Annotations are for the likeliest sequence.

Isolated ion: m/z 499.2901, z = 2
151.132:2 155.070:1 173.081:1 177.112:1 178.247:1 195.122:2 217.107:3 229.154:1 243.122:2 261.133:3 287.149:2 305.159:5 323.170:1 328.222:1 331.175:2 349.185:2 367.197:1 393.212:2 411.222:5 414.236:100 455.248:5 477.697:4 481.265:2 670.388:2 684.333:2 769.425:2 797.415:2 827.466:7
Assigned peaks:
y2+ +PL: 229.154
y7+: 827.466
y7++: 414.236
b7+: 769.425
Assignment: GLPEKPFPL
How sure: 75%
Observed mass: 996.566 Da

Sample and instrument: The sample comes from Homo sapiens. Sample details: material: CD34-enriched hematopoietic progenitor cells from mobilized blood; clinical group: benign (no hematological malignancy); extract: HLA class I peptides (W6/32 immunoaffinity); method: nano-LC-MS/MS, Orbitrap Fusion Lumos, CID, positive. Was there a digestion step? No, the peptides were measured without protease treatment. Acquired with CID fragmentation.